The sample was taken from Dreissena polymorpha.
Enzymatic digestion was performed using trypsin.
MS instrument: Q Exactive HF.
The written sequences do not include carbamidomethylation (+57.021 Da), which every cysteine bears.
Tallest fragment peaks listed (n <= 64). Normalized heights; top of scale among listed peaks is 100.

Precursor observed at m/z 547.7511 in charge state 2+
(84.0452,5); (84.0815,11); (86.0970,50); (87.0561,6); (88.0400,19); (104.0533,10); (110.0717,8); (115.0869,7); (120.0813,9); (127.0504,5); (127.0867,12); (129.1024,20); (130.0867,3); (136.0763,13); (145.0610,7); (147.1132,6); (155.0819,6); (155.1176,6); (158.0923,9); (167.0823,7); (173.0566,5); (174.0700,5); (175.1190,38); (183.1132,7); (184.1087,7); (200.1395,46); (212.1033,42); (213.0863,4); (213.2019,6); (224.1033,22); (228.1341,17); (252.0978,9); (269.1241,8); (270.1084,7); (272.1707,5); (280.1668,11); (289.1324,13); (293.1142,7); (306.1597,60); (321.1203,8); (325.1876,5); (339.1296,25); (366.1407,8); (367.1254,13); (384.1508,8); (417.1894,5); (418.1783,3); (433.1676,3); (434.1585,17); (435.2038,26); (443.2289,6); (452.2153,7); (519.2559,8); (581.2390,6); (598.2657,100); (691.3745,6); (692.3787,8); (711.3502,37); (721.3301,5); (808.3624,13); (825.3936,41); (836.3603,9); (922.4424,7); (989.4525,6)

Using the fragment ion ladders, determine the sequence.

The precursor has m/z 547.7511 and charge 2+, which gives a neutral mass of 1093.488 Da.

With water plus a proton (19.018) as the starting point, the y ladder from the C-terminus reads:
y1 175.1190: +156.1012 = R
y2 306.1597: +131.0407 = M
y3 435.2038: +129.0441 = E
y4 598.2657: +163.0619 = Y
y5 711.3502: +113.0845 = L/I
y6 825.3936: +114.0434 = N
y7 922.4424: +97.0488 = P
Last y ion to whole peptide (MH+): 172.05 = perhaps D + G (order unknown)

The b ions, taken from the N-terminus, build up from a proton (1.007):
b2 173.0566: +172.0493 = perhaps D + G (order unknown)
b3 270.1084: +97.0518 = P
b4 384.1508: +114.0424 = N

Together the steps give [172.0493 Da]PNLYEMR, with each open stretch written as its mass. L = Leu or Ile.

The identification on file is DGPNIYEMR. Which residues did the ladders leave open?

The gap of 172.0493 is DG, calculated 172.048.
Its calculated mass is 1093.486 Da, and the precursor gives 1093.488.

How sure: confident, 99%
Interpreted peaks:
immonium E-H2O: 84.0452
immonium L/I: 86.0970
immonium N: 87.0561
a1: 88.0400
immonium M: 104.0533
internal GP-CO: 127.0867
immonium Y: 136.0763
a2: 145.0610
internal GP: 155.0819
y1-NH3: 158.0923
b2: 173.0566
y1: 175.1190
internal PN-CO: 184.1087
internal NI-CO: 200.1395
internal PN: 212.1033
internal NI: 228.1341
b3-H2O: 252.0978
internal GPN: 269.1241
b3: 270.1084
y2-NH3: 289.1324
internal YE: 293.1142
y2: 306.1597
internal PNI: 325.1876
b4-H2O: 366.1407
b4-NH3: 367.1254
b4: 384.1508
y3-H2O: 417.1894
y3-NH3: 418.1783
y3: 435.2038
y4-NH3: 581.2390
y4: 598.2657
y5: 711.3502
y6-NH3: 808.3624
y6: 825.3936
y7: 922.4424